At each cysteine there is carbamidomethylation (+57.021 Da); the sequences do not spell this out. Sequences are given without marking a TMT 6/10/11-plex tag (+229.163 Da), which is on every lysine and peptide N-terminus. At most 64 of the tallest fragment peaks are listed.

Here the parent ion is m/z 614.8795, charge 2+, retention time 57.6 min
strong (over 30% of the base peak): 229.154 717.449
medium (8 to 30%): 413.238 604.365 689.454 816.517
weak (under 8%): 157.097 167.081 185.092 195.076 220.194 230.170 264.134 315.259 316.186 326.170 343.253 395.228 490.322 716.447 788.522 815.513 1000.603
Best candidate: IFNLVPSPL
Match probability: 99%
Mods: only the fixed ones; Chemical formula: C57[13C]4H98N11[15N]O14; Theoretical neutral mass: 1227.7430 Da; Explained intensity: 95%; Cleavages seen: 7 of 8; Source protein: Uncharacterized protein (E8L03_15345, A0ABX6NI07); Residues: 128-136; Species: Oceanidesulfovibrio marinus; Neutral mass: 1227.744 Da; Stretches of unproven order: P8-L9
Fragment ions: 157.097 is int PS-CO | 167.081 is int PS-H2O | 185.092 is int PS | 229.154 is y2 | 230.170 is cleaved tag | 315.259 is a1 | 316.186 is y3 | 343.253 is b1 | 395.228 is y4-H2O | 413.238 is y4 | 490.322 is b2 | 604.365 is b3 | 689.454 is a4 | 717.449 is b4 | 788.522 is a5 | 816.517 is b5 | 1000.603 is b7

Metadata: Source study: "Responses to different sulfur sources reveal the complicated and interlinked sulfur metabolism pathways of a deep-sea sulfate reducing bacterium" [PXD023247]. The material is from Oceanidesulfovibrio marinus. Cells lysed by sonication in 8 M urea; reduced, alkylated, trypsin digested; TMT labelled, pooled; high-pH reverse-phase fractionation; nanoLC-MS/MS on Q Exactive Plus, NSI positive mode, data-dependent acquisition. Recorded for this sample: run type: fraction series; strain: CS1; material: cells. The proteins were cleaved with trypsin. Instrument: Q Exactive Plus, HCD.